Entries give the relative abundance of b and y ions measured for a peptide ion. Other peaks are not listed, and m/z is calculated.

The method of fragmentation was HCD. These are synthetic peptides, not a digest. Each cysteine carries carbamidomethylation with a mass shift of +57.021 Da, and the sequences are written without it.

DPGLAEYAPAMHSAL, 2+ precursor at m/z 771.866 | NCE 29
132.102 = 0.29 y1
203.139 = 0.08 y2
213.087 = 0.52 b2
270.108 = 1.00 b3
383.193 = 0.39 b4
427.230 = 0.37 y4
454.230 = 0.45 b5
558.270 = 0.08 y5
583.272 = 0.40 b6
726.360 = 0.53 y7
746.336 = 0.28 b7
797.397 = 0.10 y8
817.373 = 0.16 b8
960.461 = 0.20 y9
1160.541 = 0.36 y11

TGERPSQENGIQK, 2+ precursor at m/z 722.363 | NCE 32
147.113 = 0.48 y1
275.171 = 0.52 y2
388.255 = 0.12 y3
444.220 = 0.43 b4
445.277 = 1.00 y4
756.363 = 0.25 b7
885.406 = 0.74 b8
1056.470 = 0.20 b10
1169.555 = 0.27 b11
1297.613 = 0.10 b12

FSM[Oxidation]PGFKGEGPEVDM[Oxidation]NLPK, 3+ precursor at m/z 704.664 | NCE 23
147.113 = 0.01 y1
235.108 = 0.03 b2
244.166 = 0.07 y2
382.143 = 0.13 b3
416.715 = 0.01 y7^2
499.226 = 0.01 b9^2
527.737 = 0.01 b10^2
529.763 = 0.06 y9^2
558.274 = 0.04 y10^2
576.263 = 0.01 b11^2
618.328 = 0.02 y5
640.784 = 0.04 b12^2
651.306 = 0.01 y12^2
690.319 = 0.02 b13^2
715.353 = 0.02 y13^2
733.355 = 0.05 y6
788.887 = 0.02 y14^2
817.398 = 0.03 y15^2
832.423 = 0.03 y7
865.925 = 1.00 y16^2
878.371 = 0.01 b16^2
934.913 = 0.02 b17^2
939.442 = 0.06 y17^2
961.466 = 0.01 y8
982.958 = 0.03 y18^2
983.440 = 0.03 b18^2
997.445 = 0.02 b9
1054.466 = 0.02 b10
1058.519 = 0.01 y9
1115.540 = 0.02 y10

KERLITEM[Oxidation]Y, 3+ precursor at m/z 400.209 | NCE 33
182.081 = 1.00 y1
258.145 = 0.04 b2
320.711 = 0.12 b5^2
371.235 = 0.26 b6^2
414.246 = 0.10 b3
435.756 = 0.36 b7^2
527.330 = 0.08 b4
640.414 = 0.17 b5
741.462 = 0.05 b6
870.504 = 0.17 b7

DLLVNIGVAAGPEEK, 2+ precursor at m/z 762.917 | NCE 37
147.113 = 0.20 y1
229.118 = 1.00 b2
276.155 = 0.14 y2
342.202 = 0.50 b3
441.271 = 0.07 b4
502.251 = 0.47 y4
559.272 = 0.75 y5
630.309 = 0.56 y6
701.346 = 0.69 y7
800.415 = 0.19 y8
857.436 = 0.78 y9
970.520 = 0.25 y10
1084.563 = 0.41 y11
1183.632 = 0.07 y12

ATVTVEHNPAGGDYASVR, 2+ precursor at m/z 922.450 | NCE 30
175.119 = 0.07 y1
373.208 = 0.12 b4
472.277 = 0.02 b5
595.320 = 0.23 y5
622.294 = 0.13 y12^2
686.816 = 0.04 y13^2
736.350 = 0.08 y14^2
738.378 = 0.14 b7
786.874 = 0.13 y15^2
836.408 = 0.07 y16^2
852.421 = 0.37 b8
895.427 = 0.08 y9
992.480 = 1.00 y10
1106.522 = 0.44 y11
1243.581 = 0.31 y12
1249.581 = 0.09 b13
1372.624 = 0.24 y13
1471.692 = 0.09 y14

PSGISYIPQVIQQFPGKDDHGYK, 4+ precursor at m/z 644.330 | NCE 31
147.113 = 0.05 y1
185.092 = 0.03 b2
242.114 = 0.07 b3
310.176 = 0.02 y2
355.198 = 0.17 b4
367.198 = 0.04 y3
442.230 = 0.10 b5
504.257 = 0.15 y4
508.743 = 0.11 y9^2
511.588 = 0.02 y13^3
582.278 = 0.05 y10^2
605.293 = 0.44 b6
619.283 = 0.04 y5
619.648 = 1.00 y16^3
646.307 = 0.03 y11^2
657.343 = 0.02 y17^3
710.336 = 0.09 y12^2
718.377 = 0.24 b7
734.310 = 0.02 y6
766.878 = 0.28 y13^2
816.412 = 0.31 y14^2
880.442 = 0.10 y15^2
919.427 = 0.03 y8
928.968 = 0.55 y16^2
943.488 = 0.06 b9
1016.480 = 0.23 y9
1163.548 = 0.05 y10
1291.607 = 0.02 y11
1419.665 = 0.02 y12
1532.749 = 0.01 y13

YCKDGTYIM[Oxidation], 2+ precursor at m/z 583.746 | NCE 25
166.053 = 1.00 y1
279.137 = 0.37 y2
324.101 = 0.27 b2
442.201 = 0.08 y3
444.681 = 0.06 b7^2
452.196 = 0.03 b3
501.223 = 0.05 b8^2
502.215 = 0.05 y8^2
543.248 = 0.03 y4
567.223 = 0.07 b4
600.270 = 0.02 y5
624.245 = 0.02 b5
715.297 = 0.03 y6
725.292 = 0.10 b6
843.392 = 0.46 y7
888.356 = 0.33 b7
1001.440 = 0.47 b8
1003.422 = 0.17 y8

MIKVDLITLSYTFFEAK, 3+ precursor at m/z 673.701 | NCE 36
147.113 = 0.20 y1
218.150 = 0.51 y2
245.132 = 0.16 b2
347.193 = 0.28 y3
373.227 = 0.04 b3
453.224 = 0.05 y7^2
457.773 = 0.10 b8^2
472.295 = 0.15 b4
494.261 = 0.54 y4
587.322 = 0.26 b5
641.329 = 0.54 y5
700.406 = 0.75 b6
742.377 = 0.76 y6
813.490 = 0.31 b7
905.440 = 0.51 y7
914.538 = 0.23 b8
992.472 = 1.00 y8
1105.556 = 0.21 y9
1206.604 = 0.16 y10

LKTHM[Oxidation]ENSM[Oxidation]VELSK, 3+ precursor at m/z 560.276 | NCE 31
147.113 = 0.81 y1
234.145 = 0.93 y2
242.186 = 0.41 b2
347.229 = 0.66 y3
378.689 = 0.18 b6^2
435.711 = 0.35 b7^2
476.271 = 0.55 y4
479.227 = 0.45 b8^2
480.293 = 0.26 b4
552.744 = 0.52 b9^2
575.340 = 0.91 y5
600.268 = 0.10 y10^2
602.278 = 0.33 b10^2
666.800 = 0.53 b11^2
719.321 = 1.00 y12^2
722.375 = 0.36 y6
783.369 = 0.45 y13^2
809.407 = 0.44 y7
870.414 = 0.14 b7
923.450 = 0.27 y8

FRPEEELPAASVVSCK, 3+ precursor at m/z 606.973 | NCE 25
147.113 = 0.01 y1
296.660 = 0.01 y5^2
304.177 = 0.02 b2
307.143 = 0.02 y2
375.694 = 0.01 y7^2
394.175 = 0.07 y3
394.682 = 0.08 b6^2
451.224 = 0.17 b7^2
459.739 = 1.00 y9^2
493.244 = 0.20 y4
499.751 = 0.10 b8^2
516.281 = 0.04 y10^2
530.272 = 0.01 b4
535.269 = 0.09 b9^2
570.788 = 0.09 b10^2
592.312 = 0.06 y5
614.304 = 0.04 b11^2
659.315 = 0.02 b5
663.838 = 0.01 b12^2
679.344 = 0.19 y6
713.372 = 0.01 b13^2
750.381 = 0.16 y7
756.888 = 0.02 b14^2
788.357 = 0.37 b6
821.419 = 0.12 y8
901.441 = 0.71 b7
918.471 = 0.46 y9
1069.531 = 0.03 b9
1140.568 = 0.02 b10
1227.600 = 0.01 b11